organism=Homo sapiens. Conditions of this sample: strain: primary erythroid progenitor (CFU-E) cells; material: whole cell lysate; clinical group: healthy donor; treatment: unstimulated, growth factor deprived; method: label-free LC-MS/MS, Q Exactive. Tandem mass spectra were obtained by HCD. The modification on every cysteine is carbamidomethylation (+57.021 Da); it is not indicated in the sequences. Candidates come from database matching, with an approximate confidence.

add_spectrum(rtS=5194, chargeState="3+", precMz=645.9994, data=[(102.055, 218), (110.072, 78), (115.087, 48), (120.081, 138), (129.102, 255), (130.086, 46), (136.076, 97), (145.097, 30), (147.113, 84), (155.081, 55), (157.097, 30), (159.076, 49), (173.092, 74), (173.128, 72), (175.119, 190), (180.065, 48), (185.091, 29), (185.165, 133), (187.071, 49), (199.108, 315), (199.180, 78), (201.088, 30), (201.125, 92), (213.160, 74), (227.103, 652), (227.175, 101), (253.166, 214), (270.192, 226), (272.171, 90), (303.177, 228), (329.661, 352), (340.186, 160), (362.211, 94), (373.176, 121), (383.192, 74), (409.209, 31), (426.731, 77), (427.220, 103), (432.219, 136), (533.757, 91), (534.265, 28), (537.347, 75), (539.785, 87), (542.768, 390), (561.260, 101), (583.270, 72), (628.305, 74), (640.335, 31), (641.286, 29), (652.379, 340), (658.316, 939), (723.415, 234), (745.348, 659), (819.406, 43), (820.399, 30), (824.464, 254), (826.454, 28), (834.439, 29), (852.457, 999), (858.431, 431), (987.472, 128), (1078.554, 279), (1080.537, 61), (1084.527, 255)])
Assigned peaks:
175.119: y1+ +R
303.177: y2+ +Q
432.219: y3+ +E
561.260: y4+ +E
658.316: y5+ +P
329.661: y5++
745.348: y6+ +S
373.176: y6++
858.431: y7+ +L
987.472: y8+ +E
1084.527: y9+ +P
542.768: y9++
270.192: b2+ +LR
537.347: b5+ +PGL
652.379: b6+ +D
723.415: b7+ +A
362.211: b7++
852.457: b8+ +E
426.731: b8++
1078.554: b10+ +PE
539.785: b10++
641.286: y5-NH3+
533.757: y9-H2O++
253.166: b2-NH3+
834.439: b8-H2O+
824.464: a8+
155.081: internal PG
157.097: internal SP-CO
159.076: internal DA-CO
173.092: internal AE-CO
173.128: internal LS-CO
185.091: internal SP
187.071: internal DA
199.108: internal EP-CO
201.088: internal AE
201.125: internal LS
227.103: internal EP
340.186: internal PEL
383.192: internal PGLD
427.220: internal PELS
583.270: internal PGLDAE
102.055: E immonium
Proposed sequence: LRPGLDAEPELSPEEQR
Estimated probability: 0.99
Modifications: none; Chemical formula: C82H134N24O30; Monoisotopic mass: 1934.9698 Da; Explained intensity: 85%; Backbone bonds with an ion: 13 of 16; Protein match: Protein cholesin (CHLSN, Q9BRJ6); Organism: Homo sapiens; Precursor neutral mass: 1934.976 Da; Residues the ladder does not order: L1-R2, P3-L5